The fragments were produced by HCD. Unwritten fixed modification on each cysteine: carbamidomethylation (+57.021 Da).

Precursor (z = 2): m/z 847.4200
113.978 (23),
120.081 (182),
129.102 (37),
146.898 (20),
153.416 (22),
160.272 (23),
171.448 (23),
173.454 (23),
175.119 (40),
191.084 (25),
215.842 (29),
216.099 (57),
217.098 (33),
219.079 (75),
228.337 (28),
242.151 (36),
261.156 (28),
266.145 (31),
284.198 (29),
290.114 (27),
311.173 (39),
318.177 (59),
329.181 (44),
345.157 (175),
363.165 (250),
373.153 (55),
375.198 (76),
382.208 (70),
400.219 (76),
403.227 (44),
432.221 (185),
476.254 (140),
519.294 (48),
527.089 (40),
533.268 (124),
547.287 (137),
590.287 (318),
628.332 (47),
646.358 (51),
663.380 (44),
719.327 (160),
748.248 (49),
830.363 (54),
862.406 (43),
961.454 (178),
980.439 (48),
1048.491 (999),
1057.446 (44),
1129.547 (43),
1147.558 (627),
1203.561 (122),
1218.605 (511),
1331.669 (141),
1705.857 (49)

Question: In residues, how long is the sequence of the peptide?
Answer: 18 residues in total.

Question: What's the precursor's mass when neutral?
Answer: 1692.825 Da. Working: subtract the proton mass 1.00728 from the m/z, then multiply by 2.

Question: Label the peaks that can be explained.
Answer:
- y12, 1048.491
- y13, 1147.558
- y14, 1218.605
- y8, 590.287
- b3, 363.165
- y6, 432.221
- imm(F), 120.081
- y11, 961.454
- b3-H2O, 345.157
- y9, 719.327
- y15, 1331.669
- b4, 476.254
- b5, 547.287
- y7, 533.268
- SQLA internal, 400.219
- y5, 375.198
- y4, 318.177
- SQ internal, 216.099
- y10-H2O, 830.363
- b6, 646.358
- a5, 519.294
- SQL internal, 329.181
- y13-H2O, 1129.547
- SQL-H2O internal, 311.173
- y1-H2O, 129.102
- QL internal, 242.151
- b2-H2O, 217.098
- LAV internal, 284.198
- y3, 261.156

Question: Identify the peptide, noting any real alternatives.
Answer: FSQLAVSLEEGTGGGGGK - 0.99

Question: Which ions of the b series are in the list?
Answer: b3, b4, b5 and b6.

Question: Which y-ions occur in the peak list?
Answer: y3, y4, y5, y6, y7, y8, y9, y11, y12, y13, y14 and y15.